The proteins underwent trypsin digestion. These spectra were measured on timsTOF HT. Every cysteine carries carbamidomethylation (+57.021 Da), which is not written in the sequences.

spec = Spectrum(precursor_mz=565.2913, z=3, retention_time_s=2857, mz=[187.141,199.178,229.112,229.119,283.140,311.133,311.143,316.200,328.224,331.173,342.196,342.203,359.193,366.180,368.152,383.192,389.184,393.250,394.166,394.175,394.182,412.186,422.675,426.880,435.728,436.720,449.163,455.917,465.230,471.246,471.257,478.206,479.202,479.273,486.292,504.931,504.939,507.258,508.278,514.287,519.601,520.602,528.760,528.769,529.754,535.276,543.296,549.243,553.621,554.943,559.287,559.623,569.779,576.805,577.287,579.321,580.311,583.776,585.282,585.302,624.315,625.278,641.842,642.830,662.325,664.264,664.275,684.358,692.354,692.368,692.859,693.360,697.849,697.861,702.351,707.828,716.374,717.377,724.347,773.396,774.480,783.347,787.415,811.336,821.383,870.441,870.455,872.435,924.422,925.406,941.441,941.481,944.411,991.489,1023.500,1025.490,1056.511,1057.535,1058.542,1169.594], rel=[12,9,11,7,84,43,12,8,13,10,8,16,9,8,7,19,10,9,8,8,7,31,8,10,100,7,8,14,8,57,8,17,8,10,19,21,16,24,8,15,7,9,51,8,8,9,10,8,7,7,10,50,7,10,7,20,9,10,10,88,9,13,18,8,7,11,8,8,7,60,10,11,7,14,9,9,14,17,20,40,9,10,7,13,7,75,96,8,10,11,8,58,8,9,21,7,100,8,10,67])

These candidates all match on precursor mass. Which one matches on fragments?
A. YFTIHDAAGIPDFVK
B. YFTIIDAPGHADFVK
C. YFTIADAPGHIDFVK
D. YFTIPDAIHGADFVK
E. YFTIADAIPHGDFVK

Select B (YFTIIDAPGHADFVK). Tally of matched b and y ions: 10 for A, 17 for B, 8 for C, 11 for D and 9 for E.

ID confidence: 99%
Peak annotations: y10 at 1056.511 | y8^2+ at 435.728 | y11^2+ at 585.302 | y8 at 870.441 | y11 at 1169.594 | y13^2+ at 692.368 | y9 at 941.481 | y9^2+ at 471.246 | y10^2+ at 528.760 | prec-NH3^3+ at 559.623 | y7 at 773.396 | b3 at 412.186 | b4-H2O at 507.258 | y5 at 579.321 | y12^2+ at 641.842 | internal-PGHAD at 478.206 | internal-IID at 342.203 | y6 at 716.374 | internal-PGHADF at 625.278 | internal-TII at 328.224 | b2 at 311.143 | prec-H2O^3+ at 559.287 | y3 at 393.250 | y4 at 508.278 | b3-H2O at 394.175 | internal-ID at 229.119